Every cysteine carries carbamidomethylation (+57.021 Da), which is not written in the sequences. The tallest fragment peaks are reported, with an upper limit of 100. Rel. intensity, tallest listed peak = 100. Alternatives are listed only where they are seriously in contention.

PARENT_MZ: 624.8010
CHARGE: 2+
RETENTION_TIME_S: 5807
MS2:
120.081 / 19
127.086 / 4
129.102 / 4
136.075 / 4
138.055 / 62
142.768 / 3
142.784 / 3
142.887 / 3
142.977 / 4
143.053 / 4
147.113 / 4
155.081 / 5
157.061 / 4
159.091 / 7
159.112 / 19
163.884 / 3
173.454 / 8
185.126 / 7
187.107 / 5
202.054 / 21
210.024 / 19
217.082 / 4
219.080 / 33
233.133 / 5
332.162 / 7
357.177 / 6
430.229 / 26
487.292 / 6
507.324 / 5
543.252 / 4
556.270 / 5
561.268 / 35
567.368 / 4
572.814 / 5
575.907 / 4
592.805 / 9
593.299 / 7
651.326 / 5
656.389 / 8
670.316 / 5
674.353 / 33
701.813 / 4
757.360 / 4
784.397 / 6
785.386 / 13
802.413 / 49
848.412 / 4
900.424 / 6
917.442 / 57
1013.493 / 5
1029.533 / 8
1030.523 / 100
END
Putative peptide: AM[Oxidation]LDQLMGTSR[Label:13C(6)15N(4)]
Match probability: 99%
PTMs: oxidation on M2 and a heavy SILAC label on R11
Elemental formula: C43[13C]6H87N11[15N]4O18S2
Mass error: -0.3 ppm
Share of listed intensity explained: 59%
Backbone bonds with an ion: 7 of 10
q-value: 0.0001
From protein: Putative RNA-binding protein Luc7-like 2 (LUC7L2, Q9Y383)
Organism: Homo sapiens
Fragment assignments: b(2)-CH4SO+ = 155.081; y(1)+ = 185.126; b(2)+ = 219.080; b(3)+ = 332.162; internal LDQ = 357.177; y(4)+ = 430.229; y(5)-H2O+ = 543.252; y(5)+ = 561.268; prec-CH4SO++ = 592.805; b(6)-H2O+ = 670.316; y(6)+ = 674.353; y(7)-H2O+ = 784.397; y(7)-NH3+ = 785.386; y(7)+ = 802.413; y(8)-NH3+ = 900.424; y(8)+ = 917.442; y(9)-NH3+ = 1013.493; y(9)+ = 1030.523

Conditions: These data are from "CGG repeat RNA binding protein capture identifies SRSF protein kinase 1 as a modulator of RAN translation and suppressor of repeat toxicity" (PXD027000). The origin of the sample is Homo sapiens. Recorded for this sample: strain: HEK293T; material: cells; extract: FLAG pull-down of PP7-tagged RNA. Proteins were subjected to digestion with trypsin. MS2 spectra: HCD, acquired on Orbitrap Fusion.